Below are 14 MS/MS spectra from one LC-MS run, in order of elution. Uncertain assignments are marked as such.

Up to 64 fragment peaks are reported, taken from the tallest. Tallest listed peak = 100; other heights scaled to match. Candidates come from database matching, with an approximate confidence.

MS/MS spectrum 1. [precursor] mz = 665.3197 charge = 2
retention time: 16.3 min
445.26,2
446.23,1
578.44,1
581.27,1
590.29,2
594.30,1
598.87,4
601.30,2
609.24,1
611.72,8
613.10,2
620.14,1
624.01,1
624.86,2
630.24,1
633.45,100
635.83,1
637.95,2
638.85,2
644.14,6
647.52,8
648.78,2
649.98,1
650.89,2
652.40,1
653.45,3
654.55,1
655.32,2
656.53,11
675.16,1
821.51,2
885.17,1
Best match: (+229.16)-SEYM(+15.99)EGNVR
Confidence: highly likely
Explained peaks: 656.53 -> precursor-H2O^2+ | 445.26 -> y4

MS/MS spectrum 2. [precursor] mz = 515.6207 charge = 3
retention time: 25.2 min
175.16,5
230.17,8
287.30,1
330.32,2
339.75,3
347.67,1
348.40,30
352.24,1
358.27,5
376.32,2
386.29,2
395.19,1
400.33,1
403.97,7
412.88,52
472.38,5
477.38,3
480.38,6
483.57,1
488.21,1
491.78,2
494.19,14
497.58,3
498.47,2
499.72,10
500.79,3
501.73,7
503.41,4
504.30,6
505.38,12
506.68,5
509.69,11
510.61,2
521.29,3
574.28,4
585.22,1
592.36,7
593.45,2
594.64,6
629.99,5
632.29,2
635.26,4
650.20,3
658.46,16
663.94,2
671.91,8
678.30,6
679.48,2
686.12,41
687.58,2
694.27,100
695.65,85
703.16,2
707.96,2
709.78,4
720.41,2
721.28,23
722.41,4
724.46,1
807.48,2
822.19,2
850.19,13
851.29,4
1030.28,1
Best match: (+229.16)-GAFSEEYK(+229.16)R
Confidence: almost certain
Explained peaks: 695.65 -> y3 | 412.88 -> y4^2+ | 686.12 -> b8^2+ | 348.40 -> y3^2+ | 721.28 -> b5 | 505.38 -> b3 | 509.69 -> precursor-H2O^3+ | 592.36 -> b4 | 629.99 -> y8^2+ | 175.16 -> y1 | 358.27 -> b2 | 722.41 -> b5 isotope | 807.48 -> y4-NH3 | 593.45 -> b4 isotope

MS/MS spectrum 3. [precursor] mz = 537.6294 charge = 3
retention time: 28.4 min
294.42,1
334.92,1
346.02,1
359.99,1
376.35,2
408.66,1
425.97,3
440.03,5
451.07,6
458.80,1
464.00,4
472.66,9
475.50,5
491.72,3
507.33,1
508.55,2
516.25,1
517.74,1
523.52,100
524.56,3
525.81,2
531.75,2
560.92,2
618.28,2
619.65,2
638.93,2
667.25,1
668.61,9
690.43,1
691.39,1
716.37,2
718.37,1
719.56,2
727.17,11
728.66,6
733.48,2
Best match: (+229.16)-K(+229.16)VEEAFNC(+57.02)R
Confidence: highly likely
Explained peaks: 472.66 -> b4^2+ | 668.61 -> b2-H2O | 464.00 -> b4-H2O^2+ | 531.75 -> precursor-H2O^3+

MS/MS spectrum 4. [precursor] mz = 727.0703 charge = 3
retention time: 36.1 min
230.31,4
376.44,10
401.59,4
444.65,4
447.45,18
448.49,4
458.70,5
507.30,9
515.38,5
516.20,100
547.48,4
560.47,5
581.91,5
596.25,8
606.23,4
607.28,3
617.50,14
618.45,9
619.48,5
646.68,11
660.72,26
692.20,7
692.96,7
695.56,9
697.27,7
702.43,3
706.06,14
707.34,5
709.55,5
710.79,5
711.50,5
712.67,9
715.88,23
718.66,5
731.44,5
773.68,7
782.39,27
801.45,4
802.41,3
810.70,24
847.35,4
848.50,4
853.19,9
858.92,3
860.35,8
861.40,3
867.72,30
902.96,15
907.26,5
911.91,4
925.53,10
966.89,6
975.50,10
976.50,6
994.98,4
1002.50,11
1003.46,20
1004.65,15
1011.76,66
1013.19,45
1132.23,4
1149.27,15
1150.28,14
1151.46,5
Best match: (+229.16)-TLK(+229.16)NDC(+57.02)EENGLAK(+229.16)
Confidence: almost certain
Explained peaks: 516.20 -> b5^2+ | 782.39 -> b9^2+ | 660.72 -> b7^2+ | 810.70 -> b10^2+ | 715.88 -> b8-H2O^2+ | 447.45 -> y2 | 902.96 -> b12^2+ | 617.50 -> y4 | 376.44 -> y1 | 860.35 -> y6 or y11-NH3^2+ | 560.47 -> y3 | 731.44 -> y5 | 448.49 -> y2 isotope

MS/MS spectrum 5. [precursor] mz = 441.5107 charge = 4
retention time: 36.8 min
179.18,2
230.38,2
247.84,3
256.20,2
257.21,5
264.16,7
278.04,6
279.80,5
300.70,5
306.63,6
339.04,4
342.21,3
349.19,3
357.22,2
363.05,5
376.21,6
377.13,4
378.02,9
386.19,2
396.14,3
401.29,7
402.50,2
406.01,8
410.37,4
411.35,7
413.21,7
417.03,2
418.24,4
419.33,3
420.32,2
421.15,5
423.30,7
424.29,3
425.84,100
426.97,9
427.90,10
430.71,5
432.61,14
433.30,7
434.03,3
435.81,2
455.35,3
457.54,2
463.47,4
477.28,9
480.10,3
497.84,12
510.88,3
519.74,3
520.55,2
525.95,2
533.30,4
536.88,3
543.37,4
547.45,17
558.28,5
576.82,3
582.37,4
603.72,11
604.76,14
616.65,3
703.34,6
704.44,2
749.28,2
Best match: (+229.16)-STHGLEVPLSHK(+229.16)
Confidence: almost certain
Explained peaks: 604.76 -> y9^2+ | 427.90 -> b6^2+ | 477.28 -> b7^2+ | 376.21 -> y1 | 418.24 -> b2

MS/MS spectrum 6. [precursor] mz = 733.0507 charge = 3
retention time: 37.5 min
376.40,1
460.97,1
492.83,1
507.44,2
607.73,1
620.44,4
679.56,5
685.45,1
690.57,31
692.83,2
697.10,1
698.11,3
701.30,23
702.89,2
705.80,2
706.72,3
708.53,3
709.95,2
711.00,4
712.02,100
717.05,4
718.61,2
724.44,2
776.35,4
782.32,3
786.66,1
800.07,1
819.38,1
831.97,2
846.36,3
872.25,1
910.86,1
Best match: (+229.16)-M(+15.99)GTPVPRPPQDM(+15.99)GQIGVR
Confidence: highly likely
Explained peaks: 776.35 -> y7 | 831.97 -> y15^2+

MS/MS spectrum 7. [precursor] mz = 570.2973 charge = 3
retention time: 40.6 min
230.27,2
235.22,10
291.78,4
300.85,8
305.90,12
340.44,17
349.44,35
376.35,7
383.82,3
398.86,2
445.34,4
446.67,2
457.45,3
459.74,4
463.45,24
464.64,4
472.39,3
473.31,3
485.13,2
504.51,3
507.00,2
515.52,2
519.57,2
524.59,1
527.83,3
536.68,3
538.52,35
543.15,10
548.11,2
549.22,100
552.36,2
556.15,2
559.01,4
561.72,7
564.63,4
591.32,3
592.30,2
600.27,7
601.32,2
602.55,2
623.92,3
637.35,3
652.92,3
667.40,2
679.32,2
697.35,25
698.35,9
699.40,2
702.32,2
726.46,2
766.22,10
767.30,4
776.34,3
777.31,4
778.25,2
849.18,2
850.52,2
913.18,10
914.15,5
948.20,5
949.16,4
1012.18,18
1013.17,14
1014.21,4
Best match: (+229.16)-M(+15.99)MEEFVPHSK(+229.16)
Confidence: about even
Not ruled out: (+229.16)-MM(+15.99)EEFVPHSK(+229.16) (about even)
Explained peaks for the leading candidate: 349.44 -> y4^2+ | 697.35 -> y4 | 463.45 -> y2 or y6-H2O^2+ | 1012.18 -> b6 | 1013.17 -> b6 isotope | 913.18 -> b5 | 766.22 -> b4 | 698.35 -> y4 isotope | 300.85 -> y3^2+ | 376.35 -> y1 | 600.27 -> y3 | 914.15 -> b5 isotope | 767.30 -> b4 isotope | 623.92 -> b8^2+ | 536.68 -> y7^2+ | 472.39 -> y6^2+ | 637.35 -> b3 | 398.86 -> y5^2+

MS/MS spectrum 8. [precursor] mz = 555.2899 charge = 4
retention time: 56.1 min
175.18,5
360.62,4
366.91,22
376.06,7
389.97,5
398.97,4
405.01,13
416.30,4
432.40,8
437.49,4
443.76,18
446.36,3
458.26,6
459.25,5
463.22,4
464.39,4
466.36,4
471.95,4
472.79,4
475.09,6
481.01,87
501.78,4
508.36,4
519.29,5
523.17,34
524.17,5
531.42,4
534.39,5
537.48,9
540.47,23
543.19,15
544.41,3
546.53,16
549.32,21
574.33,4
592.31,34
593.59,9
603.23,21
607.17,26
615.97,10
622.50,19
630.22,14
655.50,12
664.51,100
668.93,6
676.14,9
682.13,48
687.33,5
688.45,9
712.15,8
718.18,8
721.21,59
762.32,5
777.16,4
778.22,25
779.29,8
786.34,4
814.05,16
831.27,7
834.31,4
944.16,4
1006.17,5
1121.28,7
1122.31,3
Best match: (+229.16)-FSQWLDDHPSEK(+229.16)DR
Confidence: almost certain
Explained peaks: 664.51 -> y9^2+ | 481.01 -> y10^3+ or y6^2+ | 721.21 -> y10^2+ | 682.13 -> b13^3+ | 592.31 -> b3 | 607.17 -> y8^2+ | 778.22 -> b4 | 540.47 -> y7-H2O^2+ | 366.91 -> y7^3+ | 549.32 -> y7^2+ | 814.05 -> y11^2+ | 543.19 -> y11^3+ | 630.22 -> b8^2+ or y3-NH3 | 405.01 -> y8^3+ | 655.50 -> y9-H2O^2+ | 779.29 -> b4 isotope | 432.40 -> y5^2+ | 175.18 -> y1 | 464.39 -> b2 | 786.34 -> b11^2+ | 574.33 -> b3-H2O

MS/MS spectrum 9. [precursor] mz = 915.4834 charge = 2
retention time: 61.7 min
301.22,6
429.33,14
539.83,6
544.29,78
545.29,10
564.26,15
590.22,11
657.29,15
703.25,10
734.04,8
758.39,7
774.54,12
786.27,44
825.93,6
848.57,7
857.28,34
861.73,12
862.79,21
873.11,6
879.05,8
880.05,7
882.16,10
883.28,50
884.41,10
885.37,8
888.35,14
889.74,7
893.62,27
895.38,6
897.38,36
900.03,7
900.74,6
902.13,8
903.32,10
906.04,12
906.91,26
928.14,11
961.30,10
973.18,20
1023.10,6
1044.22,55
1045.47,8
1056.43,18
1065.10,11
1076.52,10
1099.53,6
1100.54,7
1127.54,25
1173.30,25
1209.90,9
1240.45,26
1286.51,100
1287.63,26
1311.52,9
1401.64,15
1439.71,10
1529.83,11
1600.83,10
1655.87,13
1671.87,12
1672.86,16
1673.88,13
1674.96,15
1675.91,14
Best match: (+229.16)-AQDLEAAQALAQSER
Confidence: almost certain
Explained peaks: 1286.51 -> y12 | 544.29 -> b3 | 1044.22 -> y10 | 786.27 -> b5 | 857.28 -> b6 | 1287.63 -> y12 isotope | 1240.45 -> b10 | 1127.54 -> b9 | 1173.30 -> y11 | 973.18 -> y9 | 1056.43 -> b8 | 657.29 -> b4 | 1401.64 -> y13 | 429.33 -> b2 | 1655.87 -> b14 | 1529.83 -> y14 | 928.14 -> b7 | 590.22 -> y5 | 545.29 -> b3 isotope | 703.25 -> y6 | 1439.71 -> b12 | 1311.52 -> b11 | 902.13 -> y8 | 758.39 -> a5 | 301.22 -> b1 | 1099.53 -> a9

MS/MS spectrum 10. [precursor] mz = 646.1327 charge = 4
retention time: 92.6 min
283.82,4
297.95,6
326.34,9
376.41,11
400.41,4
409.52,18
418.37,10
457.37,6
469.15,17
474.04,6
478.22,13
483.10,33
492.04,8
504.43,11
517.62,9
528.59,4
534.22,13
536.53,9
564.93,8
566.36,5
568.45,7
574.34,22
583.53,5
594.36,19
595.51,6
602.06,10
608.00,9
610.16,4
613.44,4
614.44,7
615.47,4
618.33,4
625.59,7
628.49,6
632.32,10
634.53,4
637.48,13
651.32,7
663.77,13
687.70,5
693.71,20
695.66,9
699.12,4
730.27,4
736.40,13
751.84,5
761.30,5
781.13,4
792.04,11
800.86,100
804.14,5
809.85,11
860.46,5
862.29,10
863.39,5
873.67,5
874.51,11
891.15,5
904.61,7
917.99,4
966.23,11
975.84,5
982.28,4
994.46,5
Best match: (+229.16)-LGGHGPSFPLK(+229.16)GITEQQK(+229.16)
Confidence: almost certain
Explained peaks: 800.86 -> y10^2+ | 483.10 -> b8-H2O^2+ | 574.34 -> b13^3+ | 693.71 -> b16^3+ | 594.36 -> b4 | 663.77 -> y14^3+ | 534.22 -> y10^3+ | 736.40 -> b17^3+ | 376.41 -> y1 | 966.23 -> y13^2+ | 504.43 -> y2 | 874.51 -> y11^2+ | 418.37 -> b7^2+ | 632.32 -> y3 | 862.29 -> y5 | 695.66 -> y8^2+ | 608.00 -> b14^3+ | 326.34 -> b5^2+ | 536.53 -> b12^3+ | 517.62 -> b11^3+ | 492.04 -> b8^2+ | 651.32 -> b5 | 595.51 -> b4 isotope | 457.37 -> b3 | 761.30 -> y4 | 863.39 -> y5 isotope | 804.14 -> b12^2+ | 400.41 -> b2

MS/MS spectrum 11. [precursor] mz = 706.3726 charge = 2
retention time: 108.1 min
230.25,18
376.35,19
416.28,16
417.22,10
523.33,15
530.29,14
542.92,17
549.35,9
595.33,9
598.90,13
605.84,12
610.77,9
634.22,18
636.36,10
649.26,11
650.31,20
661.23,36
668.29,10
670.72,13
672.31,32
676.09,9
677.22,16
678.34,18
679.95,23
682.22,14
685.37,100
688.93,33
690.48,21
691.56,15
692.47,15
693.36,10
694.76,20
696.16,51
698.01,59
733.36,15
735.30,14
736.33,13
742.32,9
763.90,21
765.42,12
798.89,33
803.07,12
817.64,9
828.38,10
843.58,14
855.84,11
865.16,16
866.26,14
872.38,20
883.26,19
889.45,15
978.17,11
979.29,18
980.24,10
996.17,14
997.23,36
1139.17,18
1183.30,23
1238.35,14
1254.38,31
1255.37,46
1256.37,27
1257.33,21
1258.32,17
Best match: (+229.16)-WNFSTLC(+57.02)VR
Confidence: highly likely
Explained peaks: 416.28 -> b1 | 677.22 -> b3 | 530.29 -> b2 | 735.30 -> y6 | 649.26 -> a3

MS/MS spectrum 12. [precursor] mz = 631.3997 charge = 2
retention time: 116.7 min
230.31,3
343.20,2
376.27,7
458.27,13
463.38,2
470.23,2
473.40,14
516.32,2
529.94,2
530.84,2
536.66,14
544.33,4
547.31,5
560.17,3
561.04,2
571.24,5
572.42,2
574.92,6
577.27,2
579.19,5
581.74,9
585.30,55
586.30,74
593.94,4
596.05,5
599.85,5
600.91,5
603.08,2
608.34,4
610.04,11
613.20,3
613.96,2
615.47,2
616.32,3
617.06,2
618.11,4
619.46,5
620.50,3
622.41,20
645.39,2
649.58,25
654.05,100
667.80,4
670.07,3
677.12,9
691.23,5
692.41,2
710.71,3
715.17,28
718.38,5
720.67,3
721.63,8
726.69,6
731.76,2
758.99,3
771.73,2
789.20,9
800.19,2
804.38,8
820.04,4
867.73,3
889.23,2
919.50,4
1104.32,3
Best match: (+229.16)-LDIFAPK(+229.16)
Confidence: highly likely
Explained peaks: 622.41 -> precursor-H2O^2+ | 473.40 -> y2 | 458.27 -> b2 | 789.20 -> b5 | 804.38 -> y5 | 376.27 -> y1 | 691.23 -> y4 | 571.24 -> b3 | 718.38 -> b4 | 544.33 -> y3 | 919.50 -> y6 | 692.41 -> y4 isotope | 343.20 -> b1 | 572.42 -> b3 isotope

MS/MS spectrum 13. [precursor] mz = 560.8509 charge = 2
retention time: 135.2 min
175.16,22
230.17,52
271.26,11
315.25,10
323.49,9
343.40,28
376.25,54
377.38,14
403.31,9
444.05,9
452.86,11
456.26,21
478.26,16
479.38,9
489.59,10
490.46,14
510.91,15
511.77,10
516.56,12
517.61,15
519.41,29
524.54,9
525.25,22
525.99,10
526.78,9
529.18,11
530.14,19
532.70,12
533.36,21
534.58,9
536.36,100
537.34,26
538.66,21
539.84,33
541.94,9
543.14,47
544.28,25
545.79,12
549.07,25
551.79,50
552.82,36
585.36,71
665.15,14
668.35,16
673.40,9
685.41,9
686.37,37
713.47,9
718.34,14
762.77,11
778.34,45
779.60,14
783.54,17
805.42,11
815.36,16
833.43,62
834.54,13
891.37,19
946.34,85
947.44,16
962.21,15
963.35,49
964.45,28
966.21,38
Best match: (+229.16)-LLETFLR
Confidence: almost certain
Explained peaks: 536.36 -> y4 | 585.36 -> b3 | 833.43 -> b5 | 551.79 -> precursor-H2O^2+ | 778.34 -> y6 | 686.37 -> b4 | 537.34 -> y4 isotope | 175.16 -> y1 | 456.26 -> b2 | 668.35 -> b4-H2O | 815.36 -> b5-H2O | 834.54 -> b5 isotope | 315.25 -> a1

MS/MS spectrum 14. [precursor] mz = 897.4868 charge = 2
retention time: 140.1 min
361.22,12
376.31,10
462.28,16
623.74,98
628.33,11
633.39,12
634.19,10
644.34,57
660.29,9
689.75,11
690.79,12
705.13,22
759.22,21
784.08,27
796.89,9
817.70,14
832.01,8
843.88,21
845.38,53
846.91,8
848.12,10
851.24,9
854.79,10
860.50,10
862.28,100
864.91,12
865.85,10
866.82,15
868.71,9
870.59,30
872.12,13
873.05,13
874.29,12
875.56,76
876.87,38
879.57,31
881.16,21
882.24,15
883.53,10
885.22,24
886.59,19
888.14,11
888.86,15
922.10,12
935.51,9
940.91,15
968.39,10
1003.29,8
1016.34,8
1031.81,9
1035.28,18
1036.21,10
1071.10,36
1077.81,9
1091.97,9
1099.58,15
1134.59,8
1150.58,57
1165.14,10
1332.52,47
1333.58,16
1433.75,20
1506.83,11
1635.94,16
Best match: (+229.16)-MTPTVLYDVQELR
Confidence: almost certain
Explained peaks: 644.34 -> y5 | 1150.58 -> b8 | 1332.52 -> y11 | 759.22 -> b5 or y6 | 1433.75 -> y12 | 1035.28 -> y8 or b7 | 1333.58 -> y11 isotope | 462.28 -> b2 | 361.22 -> b1 | 922.10 -> y7 | 888.14 -> precursor-H2O^2+ | 660.29 -> b4 | 1134.59 -> y9

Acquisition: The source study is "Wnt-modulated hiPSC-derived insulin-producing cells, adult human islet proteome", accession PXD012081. This one is from Homo sapiens. The sample: run type: fraction series; material: hiPSC-derived pancreatic endocrine cells and adult pancreatic islets (mixed in TMT pool); extract: basic pH reversed-phase peptide fraction. The protease used was trypsin. How were the spectra acquired? On Orbitrap Fusion, using CID. Fragment m/z values are accurate only to about 0.5.